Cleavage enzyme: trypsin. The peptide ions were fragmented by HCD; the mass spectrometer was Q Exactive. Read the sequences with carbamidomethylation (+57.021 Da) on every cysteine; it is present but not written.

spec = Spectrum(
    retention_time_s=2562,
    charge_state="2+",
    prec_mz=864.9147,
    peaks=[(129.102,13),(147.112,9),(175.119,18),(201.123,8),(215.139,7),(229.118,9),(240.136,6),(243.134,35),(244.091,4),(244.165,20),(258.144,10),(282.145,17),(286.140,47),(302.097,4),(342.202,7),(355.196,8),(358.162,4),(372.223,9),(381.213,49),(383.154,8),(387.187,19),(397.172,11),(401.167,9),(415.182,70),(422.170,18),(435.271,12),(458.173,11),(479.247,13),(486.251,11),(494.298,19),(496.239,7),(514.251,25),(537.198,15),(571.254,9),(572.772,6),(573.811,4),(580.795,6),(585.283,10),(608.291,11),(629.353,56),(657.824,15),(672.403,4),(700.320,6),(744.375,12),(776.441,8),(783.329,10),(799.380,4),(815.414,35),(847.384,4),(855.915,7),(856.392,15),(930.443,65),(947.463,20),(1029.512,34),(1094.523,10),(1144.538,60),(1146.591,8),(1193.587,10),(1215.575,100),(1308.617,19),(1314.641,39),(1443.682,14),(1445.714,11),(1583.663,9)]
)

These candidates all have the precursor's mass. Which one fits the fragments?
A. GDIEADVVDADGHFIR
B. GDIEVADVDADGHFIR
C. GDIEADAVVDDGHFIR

Answer: B

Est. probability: 0.99
Interpreted peaks: 175.119 -> y1, 201.123 -> int(DI-CO), 215.139 -> int(IE-CO), 229.118 -> int(DI), 243.134 -> int(IE), 244.091 -> int(ADG), 258.144 -> a3, 286.140 -> b3, 302.097 -> int(DAD), 342.202 -> int(IEV), 358.162 -> int(DIE), 387.187 -> a4, 397.172 -> b4-H2O, 401.167 -> int(ADVD), 415.182 -> b4, 435.271 -> y3, 496.239 -> b5-H2O, 514.251 -> b5, 572.772 -> y10++, 585.283 -> b6, 608.291 -> y11++, 629.353 -> y5, 657.824 -> y12++, 700.320 -> b7, 744.375 -> y6, 799.380 -> b8, 815.414 -> y7, 855.915 -> precursor-H2O++, 856.392 -> precursor-NH3++, 930.443 -> y8, 1029.512 -> y9, 1144.538 -> y10, 1215.575 -> y11, 1314.641 -> y12, 1443.682 -> y13